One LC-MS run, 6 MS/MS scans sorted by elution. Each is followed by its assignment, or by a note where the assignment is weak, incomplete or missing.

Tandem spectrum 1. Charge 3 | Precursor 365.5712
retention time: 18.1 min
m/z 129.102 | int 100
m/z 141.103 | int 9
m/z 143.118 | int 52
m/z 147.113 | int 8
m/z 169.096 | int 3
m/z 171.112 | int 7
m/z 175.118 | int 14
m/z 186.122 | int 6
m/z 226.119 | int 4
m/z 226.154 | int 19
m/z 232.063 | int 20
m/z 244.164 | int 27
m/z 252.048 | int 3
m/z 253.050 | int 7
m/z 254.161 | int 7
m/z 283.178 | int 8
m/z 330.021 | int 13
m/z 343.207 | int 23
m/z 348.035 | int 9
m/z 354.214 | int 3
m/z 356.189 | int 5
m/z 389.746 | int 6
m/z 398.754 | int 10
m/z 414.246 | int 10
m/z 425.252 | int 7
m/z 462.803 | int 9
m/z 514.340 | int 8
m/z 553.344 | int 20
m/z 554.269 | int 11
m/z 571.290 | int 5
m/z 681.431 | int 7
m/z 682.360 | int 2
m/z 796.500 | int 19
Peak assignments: 129.10 -> y(1)-H2O, 141.10 -> b(3)-H2O++, 147.11 -> y(1), 171.11 -> y(3)++, 226.15 -> y(2)-H2O, 244.16 -> y(2), 389.75 -> y(7)-H2O++, 398.75 -> y(7)++, 796.50 -> y(7)
Possible identities:
1) KVAVVRTPPK, probability 0.90
Mods: none; Monoisotopic mass: 1093.6972 Da; Explained intensity: 44%; Bonds covered: 4 of 9
Looks chimeric with: RPQGDKAPAR/3 at m/z 365.87, with 175.12 -> y(1), 254.16 -> b(2), 343.21 -> y(3), 414.25 -> y(4), 554.27 -> b(5), 682.36 -> b(6)

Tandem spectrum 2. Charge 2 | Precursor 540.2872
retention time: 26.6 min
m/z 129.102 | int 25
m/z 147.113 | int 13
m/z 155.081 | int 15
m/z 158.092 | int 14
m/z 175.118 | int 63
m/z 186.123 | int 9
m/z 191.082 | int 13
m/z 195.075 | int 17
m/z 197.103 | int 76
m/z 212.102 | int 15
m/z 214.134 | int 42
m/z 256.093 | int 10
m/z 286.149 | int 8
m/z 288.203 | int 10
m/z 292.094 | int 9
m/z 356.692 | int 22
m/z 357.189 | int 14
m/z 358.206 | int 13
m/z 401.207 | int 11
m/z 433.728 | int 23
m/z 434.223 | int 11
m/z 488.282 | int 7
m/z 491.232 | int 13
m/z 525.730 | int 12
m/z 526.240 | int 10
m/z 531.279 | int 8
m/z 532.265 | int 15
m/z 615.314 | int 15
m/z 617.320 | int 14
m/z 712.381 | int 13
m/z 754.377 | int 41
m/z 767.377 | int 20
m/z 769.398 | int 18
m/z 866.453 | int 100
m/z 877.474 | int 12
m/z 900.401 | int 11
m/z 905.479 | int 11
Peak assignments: 155.08 -> int PG, 158.09 -> y(1)-NH3, 175.12 -> y(1), 197.10 -> b(2)-NH3, 214.13 -> b(2), 286.15 -> y(3)-NH3, 356.69 -> y(8)++, 357.19 -> y(4)-NH3, 433.73 -> y(10)++, 531.28 -> precursor-H2O++, 615.31 -> y(7), 712.38 -> y(8), 769.40 -> y(9), 866.45 -> y(10)
Possible identities:
1) GRPGPPGSAGAR, probability 0.90
Mods: none; Monoisotopic mass: 1078.5632 Da; Explained intensity: 57%; Bonds covered: 5 of 11

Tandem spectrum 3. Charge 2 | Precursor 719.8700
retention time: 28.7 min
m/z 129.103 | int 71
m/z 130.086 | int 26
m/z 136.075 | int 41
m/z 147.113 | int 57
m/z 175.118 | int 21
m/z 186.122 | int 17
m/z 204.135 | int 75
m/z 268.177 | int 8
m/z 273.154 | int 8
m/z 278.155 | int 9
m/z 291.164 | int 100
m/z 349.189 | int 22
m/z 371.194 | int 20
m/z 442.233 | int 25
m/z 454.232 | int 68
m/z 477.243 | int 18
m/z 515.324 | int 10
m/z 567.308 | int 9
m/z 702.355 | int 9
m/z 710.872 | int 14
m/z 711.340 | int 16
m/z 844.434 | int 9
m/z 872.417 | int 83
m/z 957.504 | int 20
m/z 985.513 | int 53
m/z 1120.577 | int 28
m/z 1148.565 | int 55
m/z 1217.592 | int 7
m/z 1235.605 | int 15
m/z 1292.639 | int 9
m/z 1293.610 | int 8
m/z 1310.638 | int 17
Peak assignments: 129.10 -> y(1)-H2O, 130.09 -> y(1)-NH3, 136.08 -> Imm-Y, 147.11 -> y(1), 204.14 -> y(2), 268.18 -> b(2)-NH3, 273.15 -> y(3)-H2O, 291.16 -> y(3), 454.23 -> y(4), 567.31 -> y(5), 710.87 -> precursor-H2O++, 844.43 -> a(7), 872.42 -> b(7), 985.51 -> b(8), 1120.58 -> a(9), 1148.57 -> b(9), 1217.59 -> b(10)-H2O, 1235.61 -> b(10), 1292.64 -> b(11), 1293.61 -> y(11)-NH3, 1310.64 -> y(11)
Possible identities:
1) KRENTNEIYSGK, probability 0.90
Mods: none; Monoisotopic mass: 1437.7212 Da; Explained intensity: 80%; Bonds covered: 6 of 11

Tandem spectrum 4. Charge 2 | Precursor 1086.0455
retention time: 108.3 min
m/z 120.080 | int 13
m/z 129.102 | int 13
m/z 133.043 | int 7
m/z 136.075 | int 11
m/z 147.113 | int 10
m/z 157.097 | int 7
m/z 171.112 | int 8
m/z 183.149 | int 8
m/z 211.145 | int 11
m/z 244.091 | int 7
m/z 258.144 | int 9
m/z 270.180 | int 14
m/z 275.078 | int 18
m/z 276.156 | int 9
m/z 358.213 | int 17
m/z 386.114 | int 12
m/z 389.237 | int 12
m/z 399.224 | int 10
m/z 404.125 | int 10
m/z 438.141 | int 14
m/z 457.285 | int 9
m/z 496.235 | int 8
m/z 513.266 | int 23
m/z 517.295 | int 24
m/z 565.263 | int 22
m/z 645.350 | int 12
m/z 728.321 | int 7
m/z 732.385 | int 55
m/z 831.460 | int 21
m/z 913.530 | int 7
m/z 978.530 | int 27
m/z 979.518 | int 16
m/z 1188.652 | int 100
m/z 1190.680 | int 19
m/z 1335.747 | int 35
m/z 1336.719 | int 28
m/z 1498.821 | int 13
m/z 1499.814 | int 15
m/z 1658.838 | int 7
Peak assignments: 120.08 -> Imm-F, 129.10 -> y(1)-H2O, 133.04 -> Imm-C(cam), 136.08 -> Imm-Y, 147.11 -> y(1), 157.10 -> int GV, 171.11 -> b(2), 183.15 -> int PI-CO, 211.15 -> int PI, 244.09 -> int EN, 258.14 -> y(2)-H2O, 270.18 -> b(3), 275.08 -> int NC(cam), 276.16 -> y(2), 358.21 -> int FPI, 386.11 -> int ENC(cam)-H2O, 389.24 -> y(3), 399.22 -> b(4), 404.13 -> int ENC(cam), 438.14 -> int NC(cam)Y, 496.24 -> b(5)-NH3, 513.27 -> b(5), 517.30 -> y(5), 645.35 -> y(6), 732.39 -> y(7), 831.46 -> y(8), 978.53 -> y(9), 1188.65 -> y(11), 1335.75 -> y(12), 1498.82 -> y(13), 1499.81 -> y(13) 13C, 1658.84 -> y(14)
Possible identities:
1) LGVENC(cam)YFPIFVSQGALEK, probability 0.99
Mods: carbamidomethylation on C6; Monoisotopic mass: 2170.0769 Da; Explained intensity: 84%; Bonds covered: 15 of 18

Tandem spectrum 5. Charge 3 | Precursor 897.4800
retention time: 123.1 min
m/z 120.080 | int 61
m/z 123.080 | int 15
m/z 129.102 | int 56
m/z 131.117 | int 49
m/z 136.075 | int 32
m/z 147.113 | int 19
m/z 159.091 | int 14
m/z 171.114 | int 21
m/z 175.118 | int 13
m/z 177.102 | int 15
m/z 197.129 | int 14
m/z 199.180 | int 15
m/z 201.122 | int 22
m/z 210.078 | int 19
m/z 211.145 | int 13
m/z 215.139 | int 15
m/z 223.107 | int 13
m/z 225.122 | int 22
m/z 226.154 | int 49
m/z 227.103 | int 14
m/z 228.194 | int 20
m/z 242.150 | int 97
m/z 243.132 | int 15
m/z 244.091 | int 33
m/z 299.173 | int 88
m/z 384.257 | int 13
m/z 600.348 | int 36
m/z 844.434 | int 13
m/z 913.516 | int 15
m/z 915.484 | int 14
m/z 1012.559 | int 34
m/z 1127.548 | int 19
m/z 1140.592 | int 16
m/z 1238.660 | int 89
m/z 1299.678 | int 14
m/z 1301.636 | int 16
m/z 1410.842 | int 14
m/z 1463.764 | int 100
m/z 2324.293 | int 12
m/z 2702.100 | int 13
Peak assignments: 171.11 -> int GI, 175.12 -> y(1), 197.13 -> int PV, 201.12 -> int SI, 211.15 -> int IP, 215.14 -> int EL-CO, 225.12 -> b(2)-NH3, 226.15 -> int PK, 227.10 -> int PE, 242.15 -> b(2), 243.13 -> int EL, 299.17 -> b(3), 600.35 -> y(6), 915.48 -> y(9), 1012.56 -> y(10), 1238.66 -> y(12), 1463.76 -> y(14)
Possible identities:
1) LQGIMELLESIPKPEPVTDVSAPAR, probability 0.90
Mods: none; Monoisotopic mass: 2689.4361 Da; Explained intensity: 56%; Bonds covered: 8 of 24

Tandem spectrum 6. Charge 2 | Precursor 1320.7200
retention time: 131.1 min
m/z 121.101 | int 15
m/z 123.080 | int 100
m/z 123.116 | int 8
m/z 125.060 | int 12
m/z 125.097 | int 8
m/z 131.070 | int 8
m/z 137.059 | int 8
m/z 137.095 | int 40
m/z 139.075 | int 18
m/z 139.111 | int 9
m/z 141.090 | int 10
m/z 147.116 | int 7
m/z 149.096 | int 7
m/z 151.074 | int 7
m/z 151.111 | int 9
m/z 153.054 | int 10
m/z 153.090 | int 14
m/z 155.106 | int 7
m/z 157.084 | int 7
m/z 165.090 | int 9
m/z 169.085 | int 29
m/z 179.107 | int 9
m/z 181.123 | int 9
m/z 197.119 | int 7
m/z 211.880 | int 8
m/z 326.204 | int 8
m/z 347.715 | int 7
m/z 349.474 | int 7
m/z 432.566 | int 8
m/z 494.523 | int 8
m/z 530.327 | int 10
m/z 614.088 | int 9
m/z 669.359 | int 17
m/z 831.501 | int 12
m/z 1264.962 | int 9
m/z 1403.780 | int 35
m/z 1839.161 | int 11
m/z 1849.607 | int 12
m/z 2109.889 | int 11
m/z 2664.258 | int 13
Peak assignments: 530.33 -> y(5), 669.36 -> b(6), 831.50 -> y(8), 1403.78 -> y(14)
Possible identities:
1) AEIQNLGGELIVSALDSVTSLIQAAK, probability 0.60
2) something else, probability 0.40

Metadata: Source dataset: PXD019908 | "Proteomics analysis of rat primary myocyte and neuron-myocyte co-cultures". Organism(s): Rattus norvegicus. Cell lysates run briefly into SDS-PAGE, in-gel reduction, alkylation and trypsin digestion; nanoLC on 50 cm C18 column with 2 h gradient, Q Exactive label-free DDA. Digestion of the proteins employed trypsin. Measured on Q Exactive.